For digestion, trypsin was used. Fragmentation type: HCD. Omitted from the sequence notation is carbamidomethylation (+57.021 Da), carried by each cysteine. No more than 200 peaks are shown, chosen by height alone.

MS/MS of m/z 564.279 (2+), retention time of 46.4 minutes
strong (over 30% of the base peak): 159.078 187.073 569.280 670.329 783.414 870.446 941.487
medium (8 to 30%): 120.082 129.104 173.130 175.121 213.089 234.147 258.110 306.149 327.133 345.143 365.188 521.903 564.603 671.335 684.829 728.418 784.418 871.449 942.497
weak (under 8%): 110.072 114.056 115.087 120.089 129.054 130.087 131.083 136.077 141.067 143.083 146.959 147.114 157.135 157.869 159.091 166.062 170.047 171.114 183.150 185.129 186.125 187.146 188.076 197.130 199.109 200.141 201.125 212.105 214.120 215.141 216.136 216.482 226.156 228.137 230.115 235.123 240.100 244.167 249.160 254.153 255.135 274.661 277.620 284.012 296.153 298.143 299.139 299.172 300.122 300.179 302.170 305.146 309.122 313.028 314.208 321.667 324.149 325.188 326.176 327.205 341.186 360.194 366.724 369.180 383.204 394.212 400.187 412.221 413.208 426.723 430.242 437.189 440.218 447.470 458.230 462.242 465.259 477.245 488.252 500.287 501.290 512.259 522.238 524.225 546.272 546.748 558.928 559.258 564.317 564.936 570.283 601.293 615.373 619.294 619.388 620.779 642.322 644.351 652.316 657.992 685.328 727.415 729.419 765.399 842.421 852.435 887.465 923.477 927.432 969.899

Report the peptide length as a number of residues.
It contains 11 residues.

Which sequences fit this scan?
DAASLTGFMSK (confidence 0.99)

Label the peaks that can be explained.
internal-AA-CO = 115.087, immonium F = 120.082, y1-H2O = 129.104, y1-NH3 = 130.087, internal-AA = 143.083, y1 = 147.114, a2 = 159.078, internal-SL-CO = 173.130, b2 = 187.073, internal-LT-CO = 187.146, b2 M+1 = 188.076, internal-LT-H2O = 197.130, internal-SL = 201.125, internal-LT = 215.141, y2-H2O = 216.136, a3 = 230.115, y2 = 234.147, b3-H2O = 240.100, b3 = 258.110, internal-TGF = 306.149, b4-H2O = 327.133, b4 = 345.143, y3 = 365.188, y7-H2O^2 = 383.204, y8-H2O^2 = 426.723, internal-TGFM = 437.189, b5-H2O = 440.218, b5 = 458.230, y9-H2O^2 = 462.242, y4 = 512.259, y5 = 569.280, y5 M+1 = 570.283, y6-H2O = 652.316, y6 = 670.329, y6 M+1 = 671.335, y7-H2O = 765.399, y7 = 783.414, y7 M+1 = 784.418, y8-H2O = 852.435, y8 = 870.446, y8 M+1 = 871.449, y9-H2O = 923.477, y9 = 941.487, y9 M+1 = 942.497

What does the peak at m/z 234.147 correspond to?
The ion y2 gives the peak at m/z 234.147; it corresponds to the last 2 residues (SK), charge 1+.

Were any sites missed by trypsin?
Zero missed sites.

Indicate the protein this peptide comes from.
Coiled-coil domain-containing protein 27 (CCDC27, Q2M243), residues 111 to 121.

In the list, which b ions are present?
b2, b3, b4 and b5.